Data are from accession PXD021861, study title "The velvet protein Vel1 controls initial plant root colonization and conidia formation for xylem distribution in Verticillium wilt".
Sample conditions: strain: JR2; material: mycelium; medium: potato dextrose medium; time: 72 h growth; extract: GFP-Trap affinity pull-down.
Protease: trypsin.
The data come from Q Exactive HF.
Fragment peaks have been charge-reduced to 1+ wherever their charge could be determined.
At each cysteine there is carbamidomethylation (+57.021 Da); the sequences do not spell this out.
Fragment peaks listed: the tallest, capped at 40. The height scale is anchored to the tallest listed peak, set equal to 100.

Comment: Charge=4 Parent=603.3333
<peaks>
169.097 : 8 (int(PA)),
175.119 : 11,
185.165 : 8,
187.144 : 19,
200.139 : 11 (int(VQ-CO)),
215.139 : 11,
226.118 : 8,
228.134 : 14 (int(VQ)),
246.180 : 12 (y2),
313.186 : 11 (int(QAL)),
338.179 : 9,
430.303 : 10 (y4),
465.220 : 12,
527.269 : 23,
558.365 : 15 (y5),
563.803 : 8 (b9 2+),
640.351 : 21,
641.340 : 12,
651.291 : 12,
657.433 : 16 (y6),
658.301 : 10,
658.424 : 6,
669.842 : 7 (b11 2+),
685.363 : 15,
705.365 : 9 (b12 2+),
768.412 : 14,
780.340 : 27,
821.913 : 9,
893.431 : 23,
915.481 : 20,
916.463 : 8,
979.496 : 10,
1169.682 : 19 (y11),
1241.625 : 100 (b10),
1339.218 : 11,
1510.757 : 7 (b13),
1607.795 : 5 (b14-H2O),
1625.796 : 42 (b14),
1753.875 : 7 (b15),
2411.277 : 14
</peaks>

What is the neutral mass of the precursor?
2409.304 Da, the result of (m/z minus 1.00728) times 4.

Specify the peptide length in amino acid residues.
The peptide has 21 residues.

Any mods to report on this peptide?
Modifications to report: none.

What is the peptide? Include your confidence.
YPERPLRVDDPATDKVQALVK (0.99)

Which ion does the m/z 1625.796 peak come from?
m/z 1625.796 is assigned as b14, that is, the first 14 residues (YPERPLRVDDPATD), charge 1+.

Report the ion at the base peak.
Identity of m/z 1241.625: b10 - the first 10 residues (YPERPLRVDD), charge 1+.